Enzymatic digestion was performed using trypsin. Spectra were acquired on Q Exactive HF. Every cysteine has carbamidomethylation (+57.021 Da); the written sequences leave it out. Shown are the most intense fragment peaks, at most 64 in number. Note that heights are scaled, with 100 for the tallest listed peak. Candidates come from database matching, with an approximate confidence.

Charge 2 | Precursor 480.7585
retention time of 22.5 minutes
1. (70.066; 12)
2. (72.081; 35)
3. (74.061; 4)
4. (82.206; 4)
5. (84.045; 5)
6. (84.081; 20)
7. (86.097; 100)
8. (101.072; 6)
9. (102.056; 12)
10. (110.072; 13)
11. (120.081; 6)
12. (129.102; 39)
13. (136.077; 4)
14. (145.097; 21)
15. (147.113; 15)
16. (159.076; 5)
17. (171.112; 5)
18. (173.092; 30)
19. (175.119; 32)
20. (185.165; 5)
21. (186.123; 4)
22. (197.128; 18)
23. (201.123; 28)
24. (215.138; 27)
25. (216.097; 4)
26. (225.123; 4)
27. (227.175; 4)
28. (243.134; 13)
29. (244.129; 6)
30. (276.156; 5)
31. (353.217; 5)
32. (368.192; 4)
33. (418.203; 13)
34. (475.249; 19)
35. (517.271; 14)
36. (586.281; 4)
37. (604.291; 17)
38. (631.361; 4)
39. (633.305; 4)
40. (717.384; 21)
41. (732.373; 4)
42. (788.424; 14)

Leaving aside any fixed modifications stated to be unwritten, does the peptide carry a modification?
No, none.

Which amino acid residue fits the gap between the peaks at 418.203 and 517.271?
It works out to 99.068, which fits valine (V) (residue mass 99.068).

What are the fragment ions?
72.081 imm(V), 74.061 a1+, 86.097 imm(L/I), 145.097 a2+, 159.076 internal AS, 173.092 b2+, 175.119 y1+, 201.123 internal SL, 244.129 b3+, 418.203 y4+, 517.271 y5+, 717.384 y7+, 788.424 y8+

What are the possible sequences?
TAASLVGADR, probability 0.98